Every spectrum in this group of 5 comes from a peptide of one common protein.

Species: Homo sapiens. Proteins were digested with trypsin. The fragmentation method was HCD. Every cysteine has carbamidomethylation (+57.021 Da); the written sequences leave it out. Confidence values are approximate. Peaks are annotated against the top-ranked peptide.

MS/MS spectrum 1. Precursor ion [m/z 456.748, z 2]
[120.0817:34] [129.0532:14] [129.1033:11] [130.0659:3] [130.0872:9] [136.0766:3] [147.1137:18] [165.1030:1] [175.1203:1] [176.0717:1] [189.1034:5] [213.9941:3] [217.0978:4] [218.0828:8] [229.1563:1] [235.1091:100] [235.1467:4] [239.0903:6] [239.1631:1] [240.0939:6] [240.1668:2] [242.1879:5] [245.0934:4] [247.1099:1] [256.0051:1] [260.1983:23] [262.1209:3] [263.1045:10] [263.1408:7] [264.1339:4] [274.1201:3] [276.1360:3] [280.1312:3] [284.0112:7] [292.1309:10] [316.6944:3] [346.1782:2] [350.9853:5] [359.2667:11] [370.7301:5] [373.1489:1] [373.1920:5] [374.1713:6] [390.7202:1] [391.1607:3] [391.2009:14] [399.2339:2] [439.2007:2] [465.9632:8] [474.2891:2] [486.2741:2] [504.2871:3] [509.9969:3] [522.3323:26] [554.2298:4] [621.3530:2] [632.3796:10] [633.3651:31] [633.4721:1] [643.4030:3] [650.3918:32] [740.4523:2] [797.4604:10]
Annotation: 120.0817 -> F immonium | 129.1033 -> y1-H2O | 130.0872 -> y1-NH3 | 136.0766 -> Y immonium | 147.1137 -> y1 | 235.1091 -> a2 | 235.1467 -> int(YV-CO) | 242.1879 -> y2-H2O | 245.0934 -> b2-H2O | 260.1983 -> y2 | 263.1045 -> b2 | 263.1408 -> int(YV) | 264.1339 -> int(QY-CO) | 276.1360 -> int(FQ) | 292.1309 -> int(QY) | 359.2667 -> y3 | 373.1489 -> b3-H2O | 390.7202 -> y6-NH3²⁺ | 391.1607 -> b3 | 391.2009 -> int(QYV) | 399.2339 -> y6²⁺ | 439.2007 -> int(FQY) | 504.2871 -> int(QYVL) | 522.3323 -> y4 | 554.2298 -> b4 | 633.3651 -> y5-NH3 | 650.3918 -> y5 | 797.4604 -> y6
Putative IDs:
1) DFQYVLK (99%)

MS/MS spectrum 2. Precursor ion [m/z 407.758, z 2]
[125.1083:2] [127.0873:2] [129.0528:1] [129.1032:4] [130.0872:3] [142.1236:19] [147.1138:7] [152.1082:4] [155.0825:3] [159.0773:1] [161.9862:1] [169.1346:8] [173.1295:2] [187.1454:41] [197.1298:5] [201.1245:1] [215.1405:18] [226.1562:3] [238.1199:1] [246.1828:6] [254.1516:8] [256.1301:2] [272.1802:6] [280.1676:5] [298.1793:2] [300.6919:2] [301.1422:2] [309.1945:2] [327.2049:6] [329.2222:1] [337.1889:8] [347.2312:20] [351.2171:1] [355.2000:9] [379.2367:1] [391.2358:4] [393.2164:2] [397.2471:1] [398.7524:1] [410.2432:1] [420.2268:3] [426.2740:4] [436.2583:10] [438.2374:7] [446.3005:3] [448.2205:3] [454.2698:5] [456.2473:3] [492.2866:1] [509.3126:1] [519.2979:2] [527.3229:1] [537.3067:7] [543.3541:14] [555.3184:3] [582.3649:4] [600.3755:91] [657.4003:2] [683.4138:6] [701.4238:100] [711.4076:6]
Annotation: 127.0873 -> int(GP-CO) | 129.1032 -> y1-H2O | 130.0872 -> y1-NH3 | 147.1138 -> y1 | 155.0825 -> int(GP) | 159.0773 -> int(TG) | 173.1295 -> int(VT-CO) | 187.1454 -> a2 | 197.1298 -> b2-H2O | 201.1245 -> int(VT) | 215.1405 -> b2 | 238.1199 -> int(TGP-H2O) | 246.1828 -> y2 | 254.1516 -> b3-H2O | 256.1301 -> int(TGP) | 272.1802 -> y5²⁺ | 280.1676 -> int(PVT-H2O) | 298.1793 -> int(PVT) | 300.6919 -> y6²⁺ | 329.2222 -> y3-H2O | 347.2312 -> y3 | 351.2171 -> y7²⁺ | 355.2000 -> int(TGPV) | 397.2471 -> int(PVTV) | 398.7524 -> precursor-H2O²⁺ | 446.3005 -> y4 | 543.3541 -> y5 | 582.3649 -> y6-H2O | 600.3755 -> y6 | 683.4138 -> y7-H2O | 701.4238 -> y7
Putative IDs:
1) ITGPVTVK (99%)

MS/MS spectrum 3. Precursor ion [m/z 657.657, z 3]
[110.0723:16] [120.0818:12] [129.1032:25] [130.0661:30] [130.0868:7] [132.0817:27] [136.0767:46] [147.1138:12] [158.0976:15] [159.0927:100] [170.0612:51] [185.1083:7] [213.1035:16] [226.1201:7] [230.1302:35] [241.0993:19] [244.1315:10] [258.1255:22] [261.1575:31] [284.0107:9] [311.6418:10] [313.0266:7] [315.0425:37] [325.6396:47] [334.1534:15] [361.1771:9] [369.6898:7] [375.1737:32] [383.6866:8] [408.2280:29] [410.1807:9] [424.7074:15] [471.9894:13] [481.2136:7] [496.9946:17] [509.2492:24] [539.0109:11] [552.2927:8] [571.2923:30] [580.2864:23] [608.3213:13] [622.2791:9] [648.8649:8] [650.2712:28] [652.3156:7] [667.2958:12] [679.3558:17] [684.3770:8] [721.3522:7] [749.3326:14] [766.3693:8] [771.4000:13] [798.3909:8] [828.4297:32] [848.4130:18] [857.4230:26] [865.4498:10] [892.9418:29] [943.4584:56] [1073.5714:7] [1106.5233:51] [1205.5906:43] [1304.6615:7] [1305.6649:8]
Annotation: 110.0723 -> H immonium | 120.0818 -> F immonium | 129.1032 -> y1-H2O | 130.0868 -> y1-NH3 | 136.0767 -> Y immonium | 147.1138 -> y1 | 159.0927 -> W immonium | 230.1302 -> a2 | 244.1315 -> y2-NH3 | 258.1255 -> b2 | 261.1575 -> y2 | 325.6396 -> b6-NH3²⁺ | 334.1534 -> b6²⁺ | 375.1737 -> b7-NH3²⁺ | 383.6866 -> b7²⁺ | 408.2280 -> y3 | 410.1807 -> int(GTNH) | 424.7074 -> b8-NH3²⁺ | 571.2923 -> y4 | 650.2712 -> b6-NH3 | 667.2958 -> b6 | 684.3770 -> y5 | 766.3693 -> b7 | 828.4297 -> y7 | 848.4130 -> b8-NH3 | 857.4230 -> y15²⁺ | 892.9418 -> y16²⁺ | 943.4584 -> y8 | 1106.5233 -> y9 | 1205.5906 -> y10 | 1304.6615 -> y11 | 1305.6649 -> y11 iso1
Putative IDs:
1) WAGTNHVVYN[+0.9840]GSLYFNK (99%)

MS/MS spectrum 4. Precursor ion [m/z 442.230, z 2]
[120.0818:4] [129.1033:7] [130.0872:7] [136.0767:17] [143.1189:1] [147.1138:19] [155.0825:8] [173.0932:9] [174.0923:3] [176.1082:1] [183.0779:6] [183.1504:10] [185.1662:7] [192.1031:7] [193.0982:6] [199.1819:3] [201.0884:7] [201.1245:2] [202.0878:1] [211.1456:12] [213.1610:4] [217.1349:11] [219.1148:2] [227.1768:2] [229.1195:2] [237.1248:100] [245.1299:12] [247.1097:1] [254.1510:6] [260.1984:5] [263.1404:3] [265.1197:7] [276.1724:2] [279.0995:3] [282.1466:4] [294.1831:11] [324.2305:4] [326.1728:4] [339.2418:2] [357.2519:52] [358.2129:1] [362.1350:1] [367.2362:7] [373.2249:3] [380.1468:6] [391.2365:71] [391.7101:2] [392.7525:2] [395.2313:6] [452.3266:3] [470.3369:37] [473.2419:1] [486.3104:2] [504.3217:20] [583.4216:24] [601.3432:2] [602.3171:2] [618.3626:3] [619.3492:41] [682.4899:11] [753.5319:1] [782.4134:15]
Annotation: 120.0818 -> F immonium | 129.1033 -> y1-H2O | 130.0872 -> y1-NH3 | 136.0767 -> Y immonium | 147.1138 -> y1 | 183.1504 -> int(LP-CO) | 201.1245 -> int(N[+0.9840]L-CO) | 211.1456 -> int(LP) | 217.1349 -> int(PF-CO) | 229.1195 -> int(N[+0.9840]L) | 237.1248 -> a2 | 245.1299 -> int(PF) | 247.1097 -> b2-H2O | 265.1197 -> b2 | 276.1724 -> y2-H2O | 279.0995 -> int(YN[+0.9840]) | 294.1831 -> y2 | 326.1728 -> int(N[+0.9840]LP) | 358.2129 -> int(LPF) | 362.1350 -> b3-H2O | 373.2249 -> y3-H2O | 380.1468 -> b3 | 391.2365 -> y3 | 391.7101 -> y6²⁺ | 473.2419 -> int(N[+0.9840]LPF) | 486.3104 -> y4-H2O | 504.3217 -> y4 | 602.3171 -> y5-NH3 | 619.3492 -> y5 | 782.4134 -> y6
Putative IDs:
1) TYN[+0.9840]LPFK (90%)

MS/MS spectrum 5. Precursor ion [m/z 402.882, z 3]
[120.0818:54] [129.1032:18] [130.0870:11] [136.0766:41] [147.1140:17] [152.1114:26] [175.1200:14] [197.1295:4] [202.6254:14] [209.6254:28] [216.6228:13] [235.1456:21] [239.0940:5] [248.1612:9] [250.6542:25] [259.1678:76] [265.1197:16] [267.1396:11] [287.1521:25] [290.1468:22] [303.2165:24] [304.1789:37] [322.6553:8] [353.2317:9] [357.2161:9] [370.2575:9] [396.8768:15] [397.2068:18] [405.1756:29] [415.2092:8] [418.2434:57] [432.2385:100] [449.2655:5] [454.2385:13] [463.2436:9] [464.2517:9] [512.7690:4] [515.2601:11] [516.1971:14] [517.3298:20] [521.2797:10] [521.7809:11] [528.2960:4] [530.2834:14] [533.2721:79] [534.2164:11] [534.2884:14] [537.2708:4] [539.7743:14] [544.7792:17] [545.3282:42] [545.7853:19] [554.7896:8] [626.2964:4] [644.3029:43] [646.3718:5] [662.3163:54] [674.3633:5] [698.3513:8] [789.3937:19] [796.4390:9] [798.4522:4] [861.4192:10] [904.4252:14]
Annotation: 120.0818 -> F immonium | 129.1032 -> y1-H2O | 130.0870 -> y1-NH3 | 147.1140 -> y1 | 152.1114 -> y2²⁺ | 209.6254 -> y3²⁺ | 216.6228 -> b3²⁺ | 267.1396 -> y4²⁺ | 287.1521 -> b2-NH3 | 303.2165 -> y2 | 304.1789 -> b2 | 322.6553 -> y5-H2O²⁺ | 396.8768 -> precursor-H2O³⁺ | 397.2068 -> precursor-NH3³⁺ | 415.2092 -> b3-NH3 | 418.2434 -> y3 | 432.2385 -> b3 | 515.2601 -> y4-H2O | 517.3298 -> a4 | 521.2797 -> y8-H2O²⁺ | 521.7809 -> y8-H2O²⁺ iso1 | 528.2960 -> b4-NH3 | 530.2834 -> y8²⁺ | 533.2721 -> y4 | 545.3282 -> b4 | 644.3029 -> y5-H2O | 646.3718 -> a5 | 662.3163 -> y5 | 674.3633 -> b5 | 789.3937 -> b6 | 904.4252 -> b7
Putative IDs:
1) FRQIEDDRK (99%)

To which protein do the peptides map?
Noelin-3 (OLFM3, Q96PB7).

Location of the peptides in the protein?
DFQYVLK (110-116), FRQIEDDRK (128-136), ITGPVTVK (225-232), TYNLPFK (283-289), WAGTNHVVYNGSLYFNK (290-306).

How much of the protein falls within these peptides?
The covered part amounts to 48 of 478 residues (10%).